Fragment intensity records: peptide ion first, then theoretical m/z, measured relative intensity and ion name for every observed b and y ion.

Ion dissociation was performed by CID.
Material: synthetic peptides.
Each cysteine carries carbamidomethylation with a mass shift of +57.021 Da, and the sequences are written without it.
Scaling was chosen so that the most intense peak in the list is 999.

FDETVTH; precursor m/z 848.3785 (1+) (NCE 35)
257.1244 (450) y2+
263.1026 (60) b2+
356.1928 (280) y3+
392.1452 (230) b3+
457.2405 (390) y4+
493.1929 (160) b4+
586.2831 (999) y5+
592.2613 (250) b5+
693.3090 (350) b6+
701.3101 (230) y6+

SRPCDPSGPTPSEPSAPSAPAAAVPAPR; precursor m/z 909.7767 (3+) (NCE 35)
425.2507 (50) y9++
440.2616 (240) y4+
460.7693 (20) y10++
528.2324 (20) b10++
539.3300 (100) y5+
552.8116 (310) y12++
576.7587 (10) b11++
588.3302 (60) y13++
610.3671 (80) y6+
616.2508 (310) b5+
620.2748 (30) b12++
680.3726 (569) y15++
681.4042 (160) y7+
684.7961 (300) b13++
733.3224 (40) b14++
744.8939 (40) y16++
752.4413 (30) y8+
776.8384 (60) b15++
800.3356 (70) b7+
812.3570 (999) b16++
836.9363 (509) y18++
849.4941 (769) y9+
857.3571 (30) b8+
860.8834 (20) b17++
920.5312 (80) y10+
935.9865 (40) y20++
939.9180 (490) b19++
964.4973 (120) y21++
988.4443 (10) b20++
1007.5632 (50) y11+
1008.0132 (60) y22++
1023.9629 (40) b21++
1055.4575 (270) b10+
1056.5397 (599) y23++
1059.4814 (90) b22++
1095.0000 (140) b23++
1104.6160 (939) y12+
1144.5342 (270) b24++
1175.6531 (40) y13+
1228.5792 (20) b26++
1239.5422 (30) b12+
1242.5948 (160) y26++
1262.6852 (50) y14+
1359.7379 (280) y15+
1368.5848 (330) b13+
1552.6697 (20) b15+
1623.7068 (130) b16+
1672.8654 (20) y18+
1878.8286 (20) b19+

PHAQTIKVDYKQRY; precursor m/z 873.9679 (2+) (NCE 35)
306.1561 (10) b3+
338.1823 (20) y2+
434.2146 (30) b4+
466.2408 (40) y3+
535.2623 (30) b5+
577.3036 (10) b10++
594.3358 (60) y4+
641.3511 (10) b11++
648.3464 (90) b6+
657.3643 (20) y10++
721.3936 (10) y11++
757.3992 (999) y5+
776.4413 (50) b7+
783.4310 (140) b13++
825.4415 (250) y13++
971.4945 (200) y7+
990.5367 (280) b9+
1099.5895 (290) y8+
1153.6000 (30) b10+
1212.6736 (120) y9+
1281.6949 (40) b11+
1313.7212 (140) y10+
1441.7798 (90) y11+
1512.8169 (170) y12+